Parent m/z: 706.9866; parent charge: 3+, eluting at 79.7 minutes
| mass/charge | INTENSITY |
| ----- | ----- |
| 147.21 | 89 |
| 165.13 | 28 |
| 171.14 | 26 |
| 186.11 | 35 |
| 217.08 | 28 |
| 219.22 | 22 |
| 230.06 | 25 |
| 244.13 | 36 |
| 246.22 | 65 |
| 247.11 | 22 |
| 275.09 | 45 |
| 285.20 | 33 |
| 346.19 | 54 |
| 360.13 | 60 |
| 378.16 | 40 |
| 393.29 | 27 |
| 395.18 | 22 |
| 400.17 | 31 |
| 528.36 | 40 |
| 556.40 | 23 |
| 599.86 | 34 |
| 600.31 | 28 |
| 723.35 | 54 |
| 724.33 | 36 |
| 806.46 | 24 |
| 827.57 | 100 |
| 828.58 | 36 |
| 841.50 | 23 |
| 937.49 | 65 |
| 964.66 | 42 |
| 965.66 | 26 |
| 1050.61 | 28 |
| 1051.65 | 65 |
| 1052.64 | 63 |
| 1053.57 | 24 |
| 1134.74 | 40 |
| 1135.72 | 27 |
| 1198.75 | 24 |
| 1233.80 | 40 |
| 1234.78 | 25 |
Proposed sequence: C[+39.9949]SFC[+57.0215]NAVVM[+15.9949]SHGTLYFVK
Chance of being right: 0.70
Observed mass: 2117.938 Da
Identified fragments: 147.21: y1; 246.22: y2; 360.13: b3-H2O; 378.16: b3; 393.29: y3; 528.36: y14^3+; 556.40: y4; 599.86: y10^2+; 723.35: b6; 827.57: y7; 828.58: y7 isotope; 937.49: b16^2+; 964.66: y8; 965.66: y8 isotope; 1051.65: y9; 1198.75: y10

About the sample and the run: Digestion: trypsin. Fragmentation used: HCD. The fragment scans are low resolution (about ±0.5 m/z).